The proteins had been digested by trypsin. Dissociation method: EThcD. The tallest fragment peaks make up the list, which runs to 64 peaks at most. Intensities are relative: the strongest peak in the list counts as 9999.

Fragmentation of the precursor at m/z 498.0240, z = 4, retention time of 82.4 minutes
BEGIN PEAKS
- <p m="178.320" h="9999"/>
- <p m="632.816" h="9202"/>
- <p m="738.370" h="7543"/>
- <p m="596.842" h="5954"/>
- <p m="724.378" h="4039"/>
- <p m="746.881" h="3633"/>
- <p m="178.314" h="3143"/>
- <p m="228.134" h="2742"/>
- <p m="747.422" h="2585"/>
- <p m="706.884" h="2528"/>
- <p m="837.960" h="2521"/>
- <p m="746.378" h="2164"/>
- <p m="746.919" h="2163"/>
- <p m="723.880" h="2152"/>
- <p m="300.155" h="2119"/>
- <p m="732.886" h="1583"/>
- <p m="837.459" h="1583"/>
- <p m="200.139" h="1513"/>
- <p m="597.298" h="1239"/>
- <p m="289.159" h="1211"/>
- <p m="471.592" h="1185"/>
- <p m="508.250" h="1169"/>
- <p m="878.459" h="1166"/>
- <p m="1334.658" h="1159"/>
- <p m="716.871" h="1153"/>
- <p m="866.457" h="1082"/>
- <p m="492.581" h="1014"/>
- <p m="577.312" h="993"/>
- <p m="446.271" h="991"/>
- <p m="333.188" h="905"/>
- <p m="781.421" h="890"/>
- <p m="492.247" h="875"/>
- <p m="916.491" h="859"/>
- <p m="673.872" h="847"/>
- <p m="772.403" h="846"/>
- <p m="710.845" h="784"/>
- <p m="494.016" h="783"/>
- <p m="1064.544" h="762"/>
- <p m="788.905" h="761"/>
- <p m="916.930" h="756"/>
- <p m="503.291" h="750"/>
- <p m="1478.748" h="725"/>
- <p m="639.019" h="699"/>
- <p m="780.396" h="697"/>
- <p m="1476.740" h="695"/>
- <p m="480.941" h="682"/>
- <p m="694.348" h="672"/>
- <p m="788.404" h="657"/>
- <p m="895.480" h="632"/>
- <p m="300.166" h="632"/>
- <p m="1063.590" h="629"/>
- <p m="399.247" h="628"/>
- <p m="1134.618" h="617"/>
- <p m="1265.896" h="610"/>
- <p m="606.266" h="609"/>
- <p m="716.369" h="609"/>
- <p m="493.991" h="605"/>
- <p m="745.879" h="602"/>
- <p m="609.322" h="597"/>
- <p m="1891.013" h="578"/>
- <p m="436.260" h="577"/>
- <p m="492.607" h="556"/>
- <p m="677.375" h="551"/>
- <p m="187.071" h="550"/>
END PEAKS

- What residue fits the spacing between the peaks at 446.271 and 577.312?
  The match is methionine (M): gap 131.041, residue mass 131.040.

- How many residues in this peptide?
  Peptide length = 17 residues.

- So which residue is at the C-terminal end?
  It is arginine (R).

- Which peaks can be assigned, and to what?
  333.19 = y3+, 446.27 = y4+, 577.31 = y5+, 289.16 = y5++, 673.87 = z12++, 788.40 = z14++, 866.46 = z15++, 706.88 = b12++, 471.59 = b12+++, 772.40 = b13++, 878.46 = c7+, 609.32 = c10++, 837.46 = c14++, 916.49 = c16++, 780.40 = c6-H+, 788.91 = z14++ isotope, 837.96 = c14++ isotope

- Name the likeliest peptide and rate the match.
  1) QLRNDHPELPVLMLSAR (prob. 0.99)

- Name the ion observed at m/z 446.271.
  The peak at m/z 446.271 is assigned to y4+, which represents the last 4 residues (LSAR), charge 1+.